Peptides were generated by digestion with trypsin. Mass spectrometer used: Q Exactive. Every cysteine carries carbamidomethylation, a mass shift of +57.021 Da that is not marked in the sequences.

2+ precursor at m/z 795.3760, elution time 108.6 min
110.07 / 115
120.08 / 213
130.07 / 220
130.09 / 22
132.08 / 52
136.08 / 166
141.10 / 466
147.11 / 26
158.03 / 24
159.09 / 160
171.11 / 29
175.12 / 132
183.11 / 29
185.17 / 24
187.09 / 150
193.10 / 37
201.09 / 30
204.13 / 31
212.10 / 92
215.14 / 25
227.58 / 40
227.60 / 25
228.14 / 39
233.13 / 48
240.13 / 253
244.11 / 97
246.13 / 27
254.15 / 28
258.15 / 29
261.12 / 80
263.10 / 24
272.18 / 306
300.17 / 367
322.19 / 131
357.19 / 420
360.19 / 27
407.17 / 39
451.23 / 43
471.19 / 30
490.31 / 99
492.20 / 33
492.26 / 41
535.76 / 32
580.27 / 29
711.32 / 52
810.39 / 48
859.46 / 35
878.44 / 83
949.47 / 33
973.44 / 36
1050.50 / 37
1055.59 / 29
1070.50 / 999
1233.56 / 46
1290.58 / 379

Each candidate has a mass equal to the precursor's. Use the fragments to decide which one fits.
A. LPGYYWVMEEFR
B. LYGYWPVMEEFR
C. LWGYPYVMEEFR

Choice C (LWGYPYVMEEFR).

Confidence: high
Peak identities:
mz,ion
120.08,immonium F
136.08,immonium Y
159.09,immonium W
175.12,y(1)+
233.13,internal YP-CO
244.11,internal WG
261.12,internal YP
272.18,a(2)+
300.17,b(2)+
322.19,y(2)+
357.19,b(3)+
360.19,internal PYV
407.17,internal WGY
451.23,y(3)+
535.76,y(8)++
580.27,y(4)+
711.32,y(5)+
810.39,y(6)+
973.44,y(7)+
1070.50,y(8)+
1233.56,y(9)+
1290.58,y(10)+